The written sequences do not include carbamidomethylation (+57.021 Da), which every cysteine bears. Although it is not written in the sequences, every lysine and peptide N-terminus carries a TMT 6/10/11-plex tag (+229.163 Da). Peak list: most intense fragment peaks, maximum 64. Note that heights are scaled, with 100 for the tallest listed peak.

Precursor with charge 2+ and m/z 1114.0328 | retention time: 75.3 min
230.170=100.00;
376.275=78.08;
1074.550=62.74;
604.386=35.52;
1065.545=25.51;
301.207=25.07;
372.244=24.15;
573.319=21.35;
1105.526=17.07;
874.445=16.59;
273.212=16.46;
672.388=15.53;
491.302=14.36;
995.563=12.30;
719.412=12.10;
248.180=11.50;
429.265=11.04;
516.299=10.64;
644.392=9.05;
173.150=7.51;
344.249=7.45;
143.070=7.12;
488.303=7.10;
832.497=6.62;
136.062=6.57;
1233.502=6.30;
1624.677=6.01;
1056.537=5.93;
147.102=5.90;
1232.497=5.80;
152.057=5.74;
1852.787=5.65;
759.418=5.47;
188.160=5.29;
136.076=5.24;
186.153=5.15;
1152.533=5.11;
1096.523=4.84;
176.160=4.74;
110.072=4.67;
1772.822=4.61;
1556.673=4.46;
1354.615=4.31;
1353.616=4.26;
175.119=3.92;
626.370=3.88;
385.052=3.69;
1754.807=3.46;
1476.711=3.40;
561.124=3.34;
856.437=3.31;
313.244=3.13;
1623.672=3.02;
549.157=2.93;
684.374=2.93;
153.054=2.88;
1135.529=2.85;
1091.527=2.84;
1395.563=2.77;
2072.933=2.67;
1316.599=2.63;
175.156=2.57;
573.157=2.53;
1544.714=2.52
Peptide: AAGSGVSDY(+79.97)DYLDLDK
Reliability: confident
Molecular formula: C89[13C]8H150N19[15N]2O36P
Calculated mass: 2226.0499 Da
Mass error: +0.5 ppm
Cleavages seen: 14 of 15
Source protein: E3 ubiquitin-protein ligase TRIM9 (TRIM9, Q9C026)
Protein positions: 52-67
Taxon: Homo sapiens
Fragment matches:
136.076  imm(Y)
230.170  whole tag
273.212  a1
301.207  b1
344.249  a2
372.244  b2
376.275  y1
429.265  b3
488.303  a4
491.302  y2
516.299  b4
561.124  internal SDY(+79.97)D
573.319  b5
604.386  y3
644.392  a6
672.388  b6
719.412  y4
759.418  b7
832.497  y5
856.437  b8-H2O
874.445  b8
995.563  y6
1105.526  precursor-NH3^2+
1232.497  b10
1233.502  b10 iso1
1353.616  y8
1354.615  y8 iso1
1395.563  b11
1623.672  b13

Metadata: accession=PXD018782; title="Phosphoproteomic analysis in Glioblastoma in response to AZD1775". organism=Homo sapiens. Sample details: strain: patient-derived xenograft line GBM84; material: glioblastoma xenograft tumour tissue; health: glioblastoma; method: TMT10plex labelling. Digestion was done with trypsin. Spectra were acquired by HCD fragmentation.